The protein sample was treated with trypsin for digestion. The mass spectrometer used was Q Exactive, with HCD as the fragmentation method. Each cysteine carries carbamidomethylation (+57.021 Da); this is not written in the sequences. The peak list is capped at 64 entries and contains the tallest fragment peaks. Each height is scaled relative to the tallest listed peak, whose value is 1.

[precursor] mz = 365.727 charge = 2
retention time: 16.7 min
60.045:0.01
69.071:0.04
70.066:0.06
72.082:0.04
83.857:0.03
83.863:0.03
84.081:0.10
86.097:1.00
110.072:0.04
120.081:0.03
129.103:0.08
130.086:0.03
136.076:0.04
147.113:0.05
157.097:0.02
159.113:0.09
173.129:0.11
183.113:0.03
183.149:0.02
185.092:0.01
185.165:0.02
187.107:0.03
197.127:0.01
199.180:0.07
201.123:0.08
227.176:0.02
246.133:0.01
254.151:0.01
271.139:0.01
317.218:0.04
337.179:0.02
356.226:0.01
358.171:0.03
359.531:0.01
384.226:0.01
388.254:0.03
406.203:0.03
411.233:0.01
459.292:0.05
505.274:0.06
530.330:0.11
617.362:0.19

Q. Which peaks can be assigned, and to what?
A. 147.113: y1; 317.218: y3; 388.254: y4; 459.292: y5; 530.330: y6; 617.362: y7; 201.123: b2; 129.103: y1-H2O; 130.086: y1-NH3; 183.113: b2-H2O; 254.151: b3-H2O; 173.129: a2; 271.139: internal-AAAG; 60.045: imm. S; 84.081: imm. K-NH3; 86.097: imm. L/I

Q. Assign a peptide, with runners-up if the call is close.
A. ISAAAGIK
Assignment confidence: secure, 99%

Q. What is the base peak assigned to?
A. At m/z 86.097 the ion is imm. L/I, which denotes the immonium ion of leucine or isoleucine.

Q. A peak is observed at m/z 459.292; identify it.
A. The peak at m/z 459.292 is the ion y5, which here means the last 5 residues (AAGIK), charge 1+.

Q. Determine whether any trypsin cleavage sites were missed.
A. No site was missed.